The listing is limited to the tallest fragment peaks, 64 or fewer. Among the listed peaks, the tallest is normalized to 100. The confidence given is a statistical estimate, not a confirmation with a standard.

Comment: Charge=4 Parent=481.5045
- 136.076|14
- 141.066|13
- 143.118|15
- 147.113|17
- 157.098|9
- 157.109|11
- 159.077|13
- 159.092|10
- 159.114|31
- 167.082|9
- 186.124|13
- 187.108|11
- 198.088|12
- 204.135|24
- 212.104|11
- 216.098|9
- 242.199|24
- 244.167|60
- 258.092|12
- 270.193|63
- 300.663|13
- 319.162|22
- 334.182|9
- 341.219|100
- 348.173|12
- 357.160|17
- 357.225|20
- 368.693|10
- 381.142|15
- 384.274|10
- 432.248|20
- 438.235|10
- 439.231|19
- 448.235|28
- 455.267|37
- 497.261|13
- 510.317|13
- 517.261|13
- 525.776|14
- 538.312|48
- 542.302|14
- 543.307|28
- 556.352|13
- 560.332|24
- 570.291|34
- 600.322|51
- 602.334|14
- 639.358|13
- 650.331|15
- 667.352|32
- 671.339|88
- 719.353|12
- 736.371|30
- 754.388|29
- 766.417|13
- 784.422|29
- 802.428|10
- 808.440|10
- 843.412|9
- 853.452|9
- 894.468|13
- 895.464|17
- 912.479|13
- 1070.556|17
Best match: RLPNGESVGTGALTDNPPK
Estimated probability: 99%
Mods: none
Formula: C81H135N25O29
Calculated mass: 1921.9858 Da
Error: +1.6 ppm
Share of listed intensity explained: 67%
Bond coverage: 13 of 18
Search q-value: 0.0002
Residues whose order the peaks leave open: R1-L2, P3-G5, G9-T10, G11-A12
Peak identities:
mz,ion
141.066,int(GT-H2O)
147.113,y1
157.098,int(VG)
159.077,int(GT)
159.114,int(SV-CO)
187.108,int(SV)
198.088,int(GTG-H2O)
212.104,int(PN)
216.098,int(GTG)
242.199,a2
244.167,y2
270.193,b2
334.182,b6^2
341.219,y3
368.693,b7-H2O^2
438.235,y4-NH3
448.235,y9-NH3^2
455.267,y4
497.261,b10-H2O^2
510.317,a5
525.776,b11-H2O^2
538.312,b5
570.291,y5
639.358,a6
650.331,b6-NH3
667.352,b6
671.339,y6
736.371,b7-H2O
754.388,b7
766.417,y7-H2O
784.422,y7
853.452,b8
894.468,y9-H2O
895.464,y9-NH3
912.479,y9
1070.556,y11

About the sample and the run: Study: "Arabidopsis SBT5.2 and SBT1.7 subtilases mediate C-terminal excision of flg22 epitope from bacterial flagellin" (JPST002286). Enzymatic digestion was performed using trypsin. Instrument used: Q Exactive. Fragmentation used: HCD.